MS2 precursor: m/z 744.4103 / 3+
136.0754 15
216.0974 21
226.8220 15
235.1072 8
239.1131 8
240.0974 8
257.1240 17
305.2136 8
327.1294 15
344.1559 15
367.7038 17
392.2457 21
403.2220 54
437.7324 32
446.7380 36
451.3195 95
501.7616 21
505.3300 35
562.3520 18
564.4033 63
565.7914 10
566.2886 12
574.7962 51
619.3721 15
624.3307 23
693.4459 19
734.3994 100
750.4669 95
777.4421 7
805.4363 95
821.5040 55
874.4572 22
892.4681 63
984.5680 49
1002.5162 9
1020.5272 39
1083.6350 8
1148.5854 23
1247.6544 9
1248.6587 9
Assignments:
- y1, 451.3195
- y2, 564.4033
- y3, 693.4459
- y4, 750.4669
- y5, 821.5040
- y6, 984.5680
- y7, 1083.6350
- b1, 392.2457
- b2, 505.3300
- b3, 562.3520
- b4, 619.3721
- b5, 734.3994
- b6, 805.4363
- b7, 892.4681
- b8, 1020.5272
- b9, 1148.5854
- b10, 1247.6544
- b7-H2O, 874.4572
- b8-H2O, 1002.5162
- a6, 777.4421
- int(SQ), 216.0974
- int(YA), 235.1072
- int(QQ), 257.1240
- int(SQQ), 344.1559
- Y immonium, 136.0754
- cleaved tag, 305.2136
- b10 M+1, 1248.6587
Putative peptide: (tmtpro)-SIGGDASQQVYAGELK(tmtpro)
ID confidence: high
Close rivals: n/a
Theoretical neutral mass: 2230.2091 Da | Error: +0.0 ppm | Matched intensity: 76% | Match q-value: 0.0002 | Source protein: VWFA domain-containing protein (Bd0625, Q6MQ58) | Location: 233-248 | Neutral mass: 2230.209 Da

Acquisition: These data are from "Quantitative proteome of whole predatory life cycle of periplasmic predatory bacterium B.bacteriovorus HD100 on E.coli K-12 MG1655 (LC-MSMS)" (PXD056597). Organism(s): Bdellovibrio bacteriovorus HD100. For digestion, trypsin was used. Instrument = Orbitrap Fusion Lumos.